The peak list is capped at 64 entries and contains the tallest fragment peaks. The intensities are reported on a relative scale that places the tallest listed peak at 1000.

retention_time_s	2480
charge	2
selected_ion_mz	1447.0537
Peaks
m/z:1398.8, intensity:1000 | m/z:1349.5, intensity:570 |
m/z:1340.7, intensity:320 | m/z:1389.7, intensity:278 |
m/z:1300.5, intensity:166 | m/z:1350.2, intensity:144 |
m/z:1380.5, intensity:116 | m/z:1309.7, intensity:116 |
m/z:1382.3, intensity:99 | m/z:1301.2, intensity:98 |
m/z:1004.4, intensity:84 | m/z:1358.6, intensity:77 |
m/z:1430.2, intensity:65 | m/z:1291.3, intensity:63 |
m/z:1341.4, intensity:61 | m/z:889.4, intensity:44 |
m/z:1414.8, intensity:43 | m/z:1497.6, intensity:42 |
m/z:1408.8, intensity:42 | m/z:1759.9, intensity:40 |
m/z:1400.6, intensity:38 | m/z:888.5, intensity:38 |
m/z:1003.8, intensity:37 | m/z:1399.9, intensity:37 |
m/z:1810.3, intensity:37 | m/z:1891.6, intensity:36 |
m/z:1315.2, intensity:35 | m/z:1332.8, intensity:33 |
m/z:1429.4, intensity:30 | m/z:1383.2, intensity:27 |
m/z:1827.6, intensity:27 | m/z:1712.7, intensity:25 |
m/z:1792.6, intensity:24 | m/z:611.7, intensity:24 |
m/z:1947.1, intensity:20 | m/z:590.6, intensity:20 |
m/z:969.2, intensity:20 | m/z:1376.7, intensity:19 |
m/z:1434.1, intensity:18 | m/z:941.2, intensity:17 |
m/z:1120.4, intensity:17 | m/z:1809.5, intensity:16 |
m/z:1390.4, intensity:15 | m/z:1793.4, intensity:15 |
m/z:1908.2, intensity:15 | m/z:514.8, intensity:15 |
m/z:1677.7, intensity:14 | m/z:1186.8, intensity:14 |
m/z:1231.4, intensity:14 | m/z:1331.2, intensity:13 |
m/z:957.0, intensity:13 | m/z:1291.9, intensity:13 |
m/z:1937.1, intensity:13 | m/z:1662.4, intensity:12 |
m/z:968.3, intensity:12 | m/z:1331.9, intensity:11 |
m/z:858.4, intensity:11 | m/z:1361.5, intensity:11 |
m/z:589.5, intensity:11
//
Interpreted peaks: 1340.7 (y_22-H3PO4++), 1712.7 (b_14-H3PO4), 1792.6 (b_14-H2O), 1827.6 (b_15-H3PO4), 1793.4 (b_14-H2O isotope)
Proposed peptide: NRKPDYS[Phospho]SS[Phospho]EEELDDS[Phospho]PDVLDSR
Certainty: 0.15
Could also be: NRKPDYS[Phospho]S[Phospho]SEEELDDS[Phospho]PDVLDSR, probability 0.15; NRKPDYS[Phospho]S[Phospho]S[Phospho]EEELDDSPDVLDSR, probability 0.10; NRKPDYSS[Phospho]S[Phospho]EEELDDS[Phospho]PDVLDSR, probability 0.10
The fragments leave the site open.

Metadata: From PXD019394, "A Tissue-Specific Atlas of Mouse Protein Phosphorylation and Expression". Species: Mus musculus. The sample: run type: fraction series; material: testis; extract: phosphopeptides, SCX-IMAC enrichment; fraction: 12. The proteins had been digested by trypsin. Acquisition details: instrument LTQ Orbitrap, fragmentation CID. MS2 resolution: low (0.5 m/z tolerance).